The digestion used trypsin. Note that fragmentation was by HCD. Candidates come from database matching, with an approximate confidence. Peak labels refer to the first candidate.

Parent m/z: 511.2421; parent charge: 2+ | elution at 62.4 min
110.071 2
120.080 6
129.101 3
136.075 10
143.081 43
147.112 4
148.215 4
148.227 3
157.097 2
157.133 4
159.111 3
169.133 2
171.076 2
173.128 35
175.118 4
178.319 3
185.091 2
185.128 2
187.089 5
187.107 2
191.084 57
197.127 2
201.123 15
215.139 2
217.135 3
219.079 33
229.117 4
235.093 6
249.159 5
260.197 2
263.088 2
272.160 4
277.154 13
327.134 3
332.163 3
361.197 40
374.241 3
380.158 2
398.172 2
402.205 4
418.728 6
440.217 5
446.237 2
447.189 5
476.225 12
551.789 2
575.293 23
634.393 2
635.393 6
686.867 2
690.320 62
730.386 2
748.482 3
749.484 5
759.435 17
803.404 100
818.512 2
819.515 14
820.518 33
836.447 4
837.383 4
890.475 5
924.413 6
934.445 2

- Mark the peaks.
  175.12 [y1]; 361.20 [y2]; 476.23 [y3]; 575.29 [y4]; 690.32 [y5]; 803.40 [y6]; 402.21 [y6(2+)]; 934.45 [y7]; 219.08 [b2]; 332.16 [b3]; 447.19 [b4]; 191.08 [a2]; 229.12 [LD internal]

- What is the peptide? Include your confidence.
  SMLDVDWR
P(correct): 99%
Looks chimeric with: TVAIFIVQK (2+, m/z 509.82): 147.11 [y1]; 201.12 [b2]; 272.16 [b3]; 374.24 [y3]; 634.39 [y5]; 818.51 [y7]